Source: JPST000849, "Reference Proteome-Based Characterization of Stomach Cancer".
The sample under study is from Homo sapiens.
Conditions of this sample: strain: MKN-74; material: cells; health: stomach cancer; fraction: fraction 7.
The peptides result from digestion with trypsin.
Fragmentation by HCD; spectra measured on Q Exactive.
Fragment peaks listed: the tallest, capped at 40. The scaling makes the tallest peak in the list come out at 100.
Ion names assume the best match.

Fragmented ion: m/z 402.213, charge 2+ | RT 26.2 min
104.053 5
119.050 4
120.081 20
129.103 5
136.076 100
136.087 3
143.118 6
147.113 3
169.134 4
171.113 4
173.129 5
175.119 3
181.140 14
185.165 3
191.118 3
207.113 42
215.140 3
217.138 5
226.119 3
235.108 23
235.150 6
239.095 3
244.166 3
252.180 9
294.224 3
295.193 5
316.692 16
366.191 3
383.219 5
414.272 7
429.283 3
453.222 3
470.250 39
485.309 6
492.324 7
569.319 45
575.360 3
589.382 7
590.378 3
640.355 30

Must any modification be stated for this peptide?
The answer is yes: a heavy SILAC label on R7.

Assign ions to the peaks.
y1 at 181.14, y2 at 252.18, y3 at 383.22, y4 at 470.25, y5 at 569.32, y6 at 640.36, b2 at 235.11, y2-NH3 at 235.15, y3-NH3 at 366.19, y4-NH3 at 453.22, a2 at 207.11, internal-AV-CO at 143.12, internal-AV at 171.11, imm(M) at 104.05, imm(Y) at 136.08

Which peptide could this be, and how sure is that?
YAVSMAR(+6) [0.99]

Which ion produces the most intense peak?
It is imm(Y) at m/z 136.076: the immonium ion of tyrosine.

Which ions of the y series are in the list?
y1, y2, y3, y4, y5 and y6.

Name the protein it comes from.
Plastin-3 (PLS3, P13797), residues 588 to 594.